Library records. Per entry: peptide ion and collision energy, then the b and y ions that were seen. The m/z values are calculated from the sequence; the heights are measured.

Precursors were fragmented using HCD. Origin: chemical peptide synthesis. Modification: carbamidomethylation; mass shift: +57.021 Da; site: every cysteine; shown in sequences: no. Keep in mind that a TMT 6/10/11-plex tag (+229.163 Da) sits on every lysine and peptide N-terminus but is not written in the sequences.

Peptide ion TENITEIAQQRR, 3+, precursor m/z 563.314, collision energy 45
175.119	44	y1
329.691	3	y5(2+)
331.220	17	y2
386.233	7	y6(2+)
450.754	2	y7(2+)
459.279	3	y3
460.260	48	b2
501.278	3	y8(2+)
574.303	100	b3
587.337	2	y4
614.841	2	y10(2+)
658.374	5	y5
679.362	1	y11(2+)
687.387	20	b4
757.412	1	b11(2+)
788.435	10	b5
900.501	4	y7
917.478	11	b6
1001.549	3	y8
1030.562	1	b7

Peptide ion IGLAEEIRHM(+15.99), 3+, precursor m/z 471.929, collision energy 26
166.053	23	y1
230.110	2	y3(2+)
286.652	16	y4(2+)
303.112	10	y2
343.254	5	b1
351.174	12	y5(2+)
400.276	34	b2
415.695	15	y6(2+)
451.213	14	y7(2+)
459.213	27	y3
513.360	100	b3
556.337	53	b8(2+)
572.297	39	y4
584.397	82	b4
624.867	62	b9(2+)
701.340	43	y5
713.440	45	b5
830.383	28	y6
842.482	27	b6
901.420	7	y7
955.566	2	b7
1071.525	1	y9
1111.667	1	b8

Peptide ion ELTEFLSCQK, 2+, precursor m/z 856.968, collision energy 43
359.213	100	b1
376.276	33	y1
472.297	40	b2
504.334	16	y2
573.345	28	b3
664.365	18	y3
702.387	61	b4
751.397	27	y4
849.456	37	b5
864.481	11	y5
962.540	12	b6
1011.549	7	y6
1049.572	5	b7
1140.592	4	y7
1241.640	5	y8
1354.724	3	y9